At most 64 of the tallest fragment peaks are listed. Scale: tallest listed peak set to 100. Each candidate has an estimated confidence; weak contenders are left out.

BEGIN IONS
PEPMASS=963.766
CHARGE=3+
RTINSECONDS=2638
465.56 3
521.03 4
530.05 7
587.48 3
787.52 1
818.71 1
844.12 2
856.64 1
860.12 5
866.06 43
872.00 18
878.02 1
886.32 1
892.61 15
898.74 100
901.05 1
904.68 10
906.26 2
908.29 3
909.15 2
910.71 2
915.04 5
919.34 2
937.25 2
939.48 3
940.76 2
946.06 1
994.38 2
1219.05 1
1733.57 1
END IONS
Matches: {"[TMT6plex]-GS[Phospho]GGS[Phospho]S[Phospho]GDELREDDEPVK[TMT6plex]K[TMT6plex]": 0.85}
Monoisotopic mass: 2888.2852 Da | Intensity explained: 6% | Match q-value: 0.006 | Species: Homo sapiens | Observed mass: 2888.276 Da
Fragment assignments: 530.05 [y5++] | 587.48 [y6++] | 465.56 [y4++] | 844.12 [y10++] | 1733.57 [b14-H3PO4]

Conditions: Material from Homo sapiens was analysed. Sample details: strain: HEK293T; material: cells; extract: phosphopeptide enrichment (Fe-NTA); fraction: 3. The peptides come from proteins digested with trypsin. MS2 spectra: CID, acquired on Orbitrap Fusion Lumos. Fragment masses are of low resolution, good to about 0.5 m/z.